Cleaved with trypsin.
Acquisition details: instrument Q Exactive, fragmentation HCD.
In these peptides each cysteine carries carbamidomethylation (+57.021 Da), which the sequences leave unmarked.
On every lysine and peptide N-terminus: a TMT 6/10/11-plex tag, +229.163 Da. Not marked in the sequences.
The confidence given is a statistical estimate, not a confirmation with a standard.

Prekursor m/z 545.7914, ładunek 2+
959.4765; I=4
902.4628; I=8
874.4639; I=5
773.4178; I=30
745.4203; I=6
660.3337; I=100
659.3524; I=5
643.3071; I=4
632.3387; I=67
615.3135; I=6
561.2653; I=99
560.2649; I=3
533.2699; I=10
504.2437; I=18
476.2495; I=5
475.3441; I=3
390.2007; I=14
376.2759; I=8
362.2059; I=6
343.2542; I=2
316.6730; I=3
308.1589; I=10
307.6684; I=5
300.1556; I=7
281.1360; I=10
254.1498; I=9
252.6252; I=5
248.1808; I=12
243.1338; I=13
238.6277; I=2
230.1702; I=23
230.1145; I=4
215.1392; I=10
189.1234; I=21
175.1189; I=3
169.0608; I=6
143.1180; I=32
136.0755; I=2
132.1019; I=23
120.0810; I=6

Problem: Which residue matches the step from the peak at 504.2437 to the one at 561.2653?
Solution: The step is 57.0216; glycine (G) has residue mass 57.0215 and matches it.

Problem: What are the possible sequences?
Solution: CNGVLEGI [99%]

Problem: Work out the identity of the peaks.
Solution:
ion	m/z
y1	132.1019
y2	189.1234
internal LE-CO	215.1392
tag ion	230.1702
internal LE	243.1338
y3-H2O	300.1556
a1	362.2059
b1	390.2007
a2	476.2495
b2	504.2437
a3	533.2699
b3	561.2653
a4	632.3387
b4-NH3	643.3071
b4	660.3337
a5	745.4203
b5	773.4178
a6	874.4639
b6	902.4628
b7	959.4765

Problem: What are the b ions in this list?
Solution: b1, b2, b3, b4, b5, b6 and b7.

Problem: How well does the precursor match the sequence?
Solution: Calculation gives m/z 545.7918, hence an error of -0.8 ppm.